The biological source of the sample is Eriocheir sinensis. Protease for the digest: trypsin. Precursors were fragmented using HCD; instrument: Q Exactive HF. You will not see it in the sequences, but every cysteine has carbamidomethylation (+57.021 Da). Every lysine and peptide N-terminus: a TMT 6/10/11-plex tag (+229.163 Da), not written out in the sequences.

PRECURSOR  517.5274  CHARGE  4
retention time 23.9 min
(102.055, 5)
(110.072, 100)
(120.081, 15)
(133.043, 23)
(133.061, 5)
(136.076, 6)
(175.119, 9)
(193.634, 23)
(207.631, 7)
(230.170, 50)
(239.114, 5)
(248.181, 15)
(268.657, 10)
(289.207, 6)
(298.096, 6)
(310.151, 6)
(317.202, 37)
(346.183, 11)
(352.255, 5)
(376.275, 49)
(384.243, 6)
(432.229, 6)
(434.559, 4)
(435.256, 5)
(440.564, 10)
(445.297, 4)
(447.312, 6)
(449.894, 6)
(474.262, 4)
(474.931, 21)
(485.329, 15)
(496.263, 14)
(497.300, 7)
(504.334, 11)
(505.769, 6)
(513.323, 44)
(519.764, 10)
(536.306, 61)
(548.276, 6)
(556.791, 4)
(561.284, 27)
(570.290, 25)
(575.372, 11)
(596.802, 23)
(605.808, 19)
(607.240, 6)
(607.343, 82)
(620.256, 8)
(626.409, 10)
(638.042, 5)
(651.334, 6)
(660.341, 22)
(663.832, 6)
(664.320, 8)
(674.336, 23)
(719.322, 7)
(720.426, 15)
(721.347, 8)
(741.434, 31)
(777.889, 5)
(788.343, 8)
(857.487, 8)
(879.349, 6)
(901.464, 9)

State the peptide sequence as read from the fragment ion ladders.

Precursor m/z 517.5274 at 4+ works out to 2066.080 Da neutral mass.

Here is the y series, read from the C-terminus and starting from water plus a proton (19.018):
y1 376.275: +357.257 = K(+229.16)
y2 536.306: +160.031 = C(+57.02)
y3 607.343: +71.037 = A
y4 720.426: +113.083 = L/I
y5 857.487: +137.061 = H
MH+ - last y ion: 1209.60 = a gap that this step does not resolve

b ions, from the N-terminus, starting at a proton (1.007):
b1 317.202: +316.195 = S with the terminal +229.16
b3 513.323: +196.121 = tentatively P + V, order unknown
b4 626.409: +113.086 = L/I
b5 741.434: +115.025 = D
b6 901.464: +160.030 = C(+57.02)

Joining the ladders at b 901.464 and y 857.487: 309.14 = a gap that this step does not resolve

Combined: S[196.121]LDC[309.14]HLACK. These steps give only the mass of each gap. Mass does not tell L from I, so L stands for either.

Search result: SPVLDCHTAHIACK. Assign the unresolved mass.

The gap of 196.121 is PV, calculated 196.121.
The gap of 309.14 is HTA, calculated 309.144.
The peptide's calculated mass is 2066.081 Da.

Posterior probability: 99%
Interpreted peaks:
H immonium: 110.07
C(cam) immonium: 133.04
whole tag: 230.17
int HT: 239.11
y2++: 268.66
a1: 289.21
int CH: 298.10
int HTA: 310.15
b1: 317.20
y1: 376.28
b10+++: 449.89
a3: 485.33
b3: 513.32
b7++: 519.76
y2: 536.31
b8-H2O++: 561.28
b8++: 570.29
b9-H2O++: 596.80
b9++: 605.81
y3: 607.34
b4: 626.41
y9++: 663.83
b10++: 674.34
y4: 720.43
y10++: 721.35
b5: 741.43
y11++: 777.89
y5: 857.49
b6: 901.46